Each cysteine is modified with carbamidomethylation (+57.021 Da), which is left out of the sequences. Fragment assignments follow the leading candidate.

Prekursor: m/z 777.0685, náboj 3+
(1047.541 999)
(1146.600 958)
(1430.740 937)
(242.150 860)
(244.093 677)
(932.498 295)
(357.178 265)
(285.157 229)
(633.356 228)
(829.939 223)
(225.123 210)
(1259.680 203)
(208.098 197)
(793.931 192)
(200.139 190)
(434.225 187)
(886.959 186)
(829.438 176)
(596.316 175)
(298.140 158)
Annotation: 200.139 is y2-H2O; 225.123 is b2-NH3; 242.150 is b2; 244.093 is int. QD; 285.157 is int. GNL; 357.178 is b3; 434.225 is y4; 633.356 is y6; 793.931 is y16 2+; 829.438 is y17 2+; 829.939 is y17 2+ M+1; 886.959 is y18 2+; 932.498 is y9; 1047.541 is y10; 1146.600 is y11; 1259.680 is y12; 1430.740 is y14
Call: LQDSLDAGVGNLVDADLAKESAK
Assignment confidence: confident, 99%
Modified residues: none | Calculated mass: 2328.1809 Da | Precursor error: +1.2 ppm | Intensity explained: 93% | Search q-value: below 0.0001 | Measured neutral mass: 2328.184 Da | Order taken from the database: L1-Q2, S4-L5, G8-V9, G10-N11, A15-L17, A18-K19, E20-K23

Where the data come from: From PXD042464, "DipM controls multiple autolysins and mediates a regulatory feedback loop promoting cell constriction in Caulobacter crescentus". The sample material stems from Caulobacter vibrioides. The study maps protein interaction partners of the cell-division regulator DipM and its autolysin targets in Caulobacter crescentus by crosslinking co-immunoprecipitation and mass spectrometry. These runs belong to the SdpA-FLAG bait experiment, in which the FLAG-tagged lytic transglycosylase SdpA is compared with an untagged SdpA control strain. Sample conditions: strain: NA1000 derivative; material: cells; extract: anti-FLAG co-immunoprecipitation after formaldehyde crosslinking. Protease: trypsin. Precursors were fragmented using HCD; instrument: Q Exactive Plus.